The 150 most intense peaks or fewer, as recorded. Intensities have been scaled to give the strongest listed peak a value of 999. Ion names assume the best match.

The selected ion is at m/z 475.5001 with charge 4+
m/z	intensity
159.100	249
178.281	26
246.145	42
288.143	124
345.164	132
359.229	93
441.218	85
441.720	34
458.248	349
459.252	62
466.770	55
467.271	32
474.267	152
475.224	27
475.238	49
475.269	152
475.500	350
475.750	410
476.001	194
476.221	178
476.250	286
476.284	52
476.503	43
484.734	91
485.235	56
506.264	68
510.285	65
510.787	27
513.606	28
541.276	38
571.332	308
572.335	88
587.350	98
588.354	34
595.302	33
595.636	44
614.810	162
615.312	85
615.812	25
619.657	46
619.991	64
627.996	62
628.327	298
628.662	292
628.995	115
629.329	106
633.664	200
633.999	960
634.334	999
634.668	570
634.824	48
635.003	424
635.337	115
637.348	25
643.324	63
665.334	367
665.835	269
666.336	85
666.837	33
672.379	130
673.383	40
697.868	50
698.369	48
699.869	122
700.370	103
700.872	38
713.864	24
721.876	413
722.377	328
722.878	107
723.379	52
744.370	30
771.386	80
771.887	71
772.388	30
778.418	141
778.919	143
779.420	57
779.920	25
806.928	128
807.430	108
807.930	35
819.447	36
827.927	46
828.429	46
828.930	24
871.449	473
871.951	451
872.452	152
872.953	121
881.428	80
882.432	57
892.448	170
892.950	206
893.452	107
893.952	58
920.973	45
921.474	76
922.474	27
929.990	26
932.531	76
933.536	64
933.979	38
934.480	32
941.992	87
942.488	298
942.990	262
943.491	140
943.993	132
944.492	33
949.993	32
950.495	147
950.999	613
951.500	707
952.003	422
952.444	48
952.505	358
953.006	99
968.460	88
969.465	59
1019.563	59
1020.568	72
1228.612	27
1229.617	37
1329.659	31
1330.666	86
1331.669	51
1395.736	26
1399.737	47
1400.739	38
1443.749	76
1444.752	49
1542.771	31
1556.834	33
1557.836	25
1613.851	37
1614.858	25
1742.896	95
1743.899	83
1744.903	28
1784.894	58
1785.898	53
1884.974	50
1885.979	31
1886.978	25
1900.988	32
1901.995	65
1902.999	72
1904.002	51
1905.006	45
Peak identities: 474.267 is y(4); 587.350 is y(5); 159.100 is z(1); 288.143 is z(2); 345.164 is z(3); 458.248 is z(4); 571.332 is z(5); 672.379 is z(6); 819.447 is z(7); 466.770 is z(8) 2+; 1019.563 is z(9); 510.285 is z(9) 2+; 697.868 is z(12) 2+; 771.386 is z(13) 2+; 827.927 is z(14) 2+; 892.448 is z(15) 2+; 595.302 is z(15) 3+; 246.145 is c(2); 359.229 is c(3); 506.264 is c(4); 643.324 is c(5); 744.370 is c(6); 881.428 is c(7); 441.218 is c(7) 2+; 968.460 is c(8); 484.734 is c(8) 2+; 541.276 is c(9) 2+; 1228.612 is c(10); 1329.659 is c(11); 665.334 is c(11) 2+; 721.876 is c(12) 2+; 778.418 is c(13) 2+; 806.928 is c(14) 2+; 871.449 is c(15) 2+; 673.383 is z(6)+H; 933.536 is z(8)+H; 1020.568 is z(9)+H; 1395.736 is z(12)+H; 1542.771 is z(13)+H; 1784.894 is z(15)+H; 475.500 is precursor 4+; 633.664 is precursor 3+; 949.993 is precursor 2+; 441.720 is c(7) 2+ M+1; 459.252 is z(4) M+1; 467.271 is z(8) 2+ M+1; 475.750 is precursor 4+ M+1; 476.001 is precursor 4+ M+2; 476.250 is precursor 4+ M+3; 485.235 is c(8) 2+ M+1; 510.787 is z(9) 2+ M+1; 572.335 is z(5) M+1; 588.354 is y(5) M+1; 595.636 is z(15) 3+ M+1; 665.835 is c(11) 2+ M+1; 666.336 is c(11) 2+ M+2; 666.837 is c(11) 2+ M+3; 698.369 is z(12) 2+ M+1; 722.377 is c(12) 2+ M+1; 722.878 is c(12) 2+ M+2; 723.379 is c(12) 2+ M+3; 771.887 is z(13) 2+ M+1; 772.388 is z(13) 2+ M+2; 778.919 is c(13) 2+ M+1; 779.420 is c(13) 2+ M+2; 779.920 is c(13) 2+ M+3; 807.430 is c(14) 2+ M+1; 807.930 is c(14) 2+ M+2; 828.429 is z(14) 2+ M+1; 828.930 is z(14) 2+ M+2; 871.951 is c(15) 2+ M+1; 872.452 is c(15) 2+ M+2; 872.953 is c(15) 2+ M+3; 882.432 is c(7) M+1; 892.950 is z(15) 2+ M+1; 893.452 is z(15) 2+ M+2; 893.952 is z(15) 2+ M+3; 969.465 is c(8) M+1; 1229.617 is c(10) M+1; 1785.898 is z(15)+H M+1
Putative peptide: VEIM[Oxidation]HTHSLFTLLGER (0.99)
Modifications: oxidation on M4 | Chemical formula: C84H135N23O25S | Calculated monoisotopic mass: 1897.9720 Da | Error: -0.4 ppm | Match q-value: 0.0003 | Source protein: Neurobeachin (Nbea, Q9EPN1) | Measured neutral mass: 1897.971 Da | Order taken from the database: none

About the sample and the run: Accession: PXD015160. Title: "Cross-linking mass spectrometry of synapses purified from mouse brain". Taxonomy: Mus musculus. The sample: material: hippocampal synaptosomes; treatment: DSSO cross-linking. The digesting enzyme was trypsin. The instrument in this experiment was LTQ Orbitrap; ions were fragmented by ETD.